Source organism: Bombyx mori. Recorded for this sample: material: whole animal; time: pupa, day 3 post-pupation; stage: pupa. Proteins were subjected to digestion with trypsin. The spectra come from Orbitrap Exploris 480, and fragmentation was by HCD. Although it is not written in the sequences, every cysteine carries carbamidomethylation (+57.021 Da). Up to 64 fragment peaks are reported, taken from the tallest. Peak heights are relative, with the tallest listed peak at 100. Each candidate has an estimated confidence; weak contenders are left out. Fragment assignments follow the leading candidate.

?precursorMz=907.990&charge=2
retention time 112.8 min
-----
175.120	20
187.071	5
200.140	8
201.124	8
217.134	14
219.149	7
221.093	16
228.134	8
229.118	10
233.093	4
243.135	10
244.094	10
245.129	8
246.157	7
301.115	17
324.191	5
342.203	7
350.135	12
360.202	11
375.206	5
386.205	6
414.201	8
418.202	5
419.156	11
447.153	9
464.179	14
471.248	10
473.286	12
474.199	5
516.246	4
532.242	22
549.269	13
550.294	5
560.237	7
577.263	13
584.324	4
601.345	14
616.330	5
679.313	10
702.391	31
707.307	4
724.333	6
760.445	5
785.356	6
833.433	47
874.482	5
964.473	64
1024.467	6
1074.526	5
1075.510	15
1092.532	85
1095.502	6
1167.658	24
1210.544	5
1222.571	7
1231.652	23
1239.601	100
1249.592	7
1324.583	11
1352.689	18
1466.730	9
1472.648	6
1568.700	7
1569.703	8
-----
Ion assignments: y1 +R (175.120); y6 (760.445); y7 +N (874.482); y10 +PLM[Oxidation] (1231.652); y10++ (616.330); b2 +EV (229.118); b3 +I (342.203); b4 +E (471.248); y10-CH4SO (1167.658); b3-H2O (324.191); a2 (201.124)
Assignment: EVIELPLM[Oxidation]NPELFVR (strong)
PTMs: oxidation on M8; Chemical formula: C83H135N19O24S; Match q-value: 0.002; Measured neutral mass: 1813.965 Da
Likely also present: VFPFNDACQWFIDR [z=2] - y7 (1024.467); y8 (1095.502); y10 (1324.583); y12 (1568.700)